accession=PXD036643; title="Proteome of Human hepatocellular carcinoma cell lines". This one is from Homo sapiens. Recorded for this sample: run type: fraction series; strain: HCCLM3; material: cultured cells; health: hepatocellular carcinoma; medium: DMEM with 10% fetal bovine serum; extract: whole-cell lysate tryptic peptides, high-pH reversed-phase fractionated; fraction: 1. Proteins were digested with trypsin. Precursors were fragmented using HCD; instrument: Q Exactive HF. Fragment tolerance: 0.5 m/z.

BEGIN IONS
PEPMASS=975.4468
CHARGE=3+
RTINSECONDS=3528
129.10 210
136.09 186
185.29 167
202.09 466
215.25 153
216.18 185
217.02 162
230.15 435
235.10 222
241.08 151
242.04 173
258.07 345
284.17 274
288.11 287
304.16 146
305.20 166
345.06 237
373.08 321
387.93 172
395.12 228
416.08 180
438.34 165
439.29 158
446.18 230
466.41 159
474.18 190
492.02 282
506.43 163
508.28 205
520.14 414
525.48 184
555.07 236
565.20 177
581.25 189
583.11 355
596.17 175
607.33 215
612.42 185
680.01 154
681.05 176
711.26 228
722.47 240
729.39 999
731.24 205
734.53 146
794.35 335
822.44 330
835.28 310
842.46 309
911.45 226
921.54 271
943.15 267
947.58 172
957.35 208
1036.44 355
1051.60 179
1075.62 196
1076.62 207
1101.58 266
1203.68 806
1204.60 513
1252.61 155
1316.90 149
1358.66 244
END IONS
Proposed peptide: SNIPC(cam)HLVDISC(cam)GLPC(cam)SATLPC(cam)GMHK
Estimated probability: 0.90
Calculated mass: 2923.3271 Da
Mass error: -2.9 ppm
Share of listed intensity explained: 25%
Bonds covered: 9 of 25
From protein: Transcriptional repressor NF-X1 (NFX1, Q12986)
Residues: 811-836
Organism: Homo sapiens
Order taken from the database: S1-N2, I3-L7, I10-L14, P15-C16, S17-T19, P21-M24, H25-K26
Peak identities:
284.17	y2
729.39	y6
842.46	y7
1101.58	y10
1358.66	y12
680.01	y12^2
202.09	b2
822.44	b7
921.54	b8
1036.44	b9
129.10	y1-18
711.26	y6-18